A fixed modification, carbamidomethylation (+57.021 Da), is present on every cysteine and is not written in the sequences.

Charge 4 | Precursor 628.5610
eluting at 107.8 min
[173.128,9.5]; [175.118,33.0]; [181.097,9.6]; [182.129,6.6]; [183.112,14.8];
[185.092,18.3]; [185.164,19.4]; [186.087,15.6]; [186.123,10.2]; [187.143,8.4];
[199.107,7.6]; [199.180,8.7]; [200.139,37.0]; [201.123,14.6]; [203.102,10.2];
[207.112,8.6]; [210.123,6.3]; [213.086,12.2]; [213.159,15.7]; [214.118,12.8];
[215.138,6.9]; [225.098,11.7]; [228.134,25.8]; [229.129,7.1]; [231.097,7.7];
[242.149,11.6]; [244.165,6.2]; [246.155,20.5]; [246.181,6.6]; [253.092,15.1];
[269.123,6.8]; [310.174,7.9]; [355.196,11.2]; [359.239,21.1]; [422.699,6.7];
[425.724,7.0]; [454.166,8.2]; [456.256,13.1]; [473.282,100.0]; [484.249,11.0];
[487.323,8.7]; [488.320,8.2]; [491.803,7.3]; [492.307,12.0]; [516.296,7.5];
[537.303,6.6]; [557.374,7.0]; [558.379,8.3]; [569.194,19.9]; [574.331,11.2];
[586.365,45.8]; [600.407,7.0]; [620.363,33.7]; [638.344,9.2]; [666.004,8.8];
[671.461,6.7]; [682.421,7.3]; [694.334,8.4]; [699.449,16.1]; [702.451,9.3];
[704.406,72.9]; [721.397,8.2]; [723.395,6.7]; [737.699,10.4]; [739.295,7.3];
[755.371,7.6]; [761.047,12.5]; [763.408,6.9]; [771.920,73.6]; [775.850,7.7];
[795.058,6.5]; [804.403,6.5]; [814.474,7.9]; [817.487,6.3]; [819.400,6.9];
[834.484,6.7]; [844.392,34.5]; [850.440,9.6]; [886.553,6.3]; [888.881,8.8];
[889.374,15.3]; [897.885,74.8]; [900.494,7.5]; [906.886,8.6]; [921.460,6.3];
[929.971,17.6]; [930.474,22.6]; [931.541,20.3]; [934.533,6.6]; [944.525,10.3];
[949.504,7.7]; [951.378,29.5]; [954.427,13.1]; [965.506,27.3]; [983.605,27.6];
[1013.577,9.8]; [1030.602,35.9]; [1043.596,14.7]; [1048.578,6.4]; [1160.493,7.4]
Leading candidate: ETAVDHSNDPARFQEDLLNIAR [almost certain]
Chemical formula: C106H167N33O38
Backbone bonds with an ion: 12 of 21
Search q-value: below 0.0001
Identified fragments: 473.282 y4, 897.885 b16-H2O++, 771.920 y13++, 586.365 y5, 175.118 y1, 951.378 b9-H2O, 930.474 y16++ 13C, 359.239 y3, 246.155 y2, 929.971 y16++, 699.449 y6, 456.256 y4-NH3, 954.427 b17-H2O++, 761.047 y20+++, 213.086 b2-H2O, 203.102 a2, 666.004 y17+++, 906.886 b16++, 454.166 int(DHSN), 814.474 y7, 231.097 b2, 775.850 b14-H2O++, 682.421 y6-NH3, 229.129 y2-NH3, 763.408 y13-NH3++, 723.395 y12++, 921.460 y16-NH3++

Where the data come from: The sample was prepared from Sparus aurata. Sample details: material: skin mucus; treatment: hypoxia. Digestion was done with trypsin. Data were collected on Q Exactive.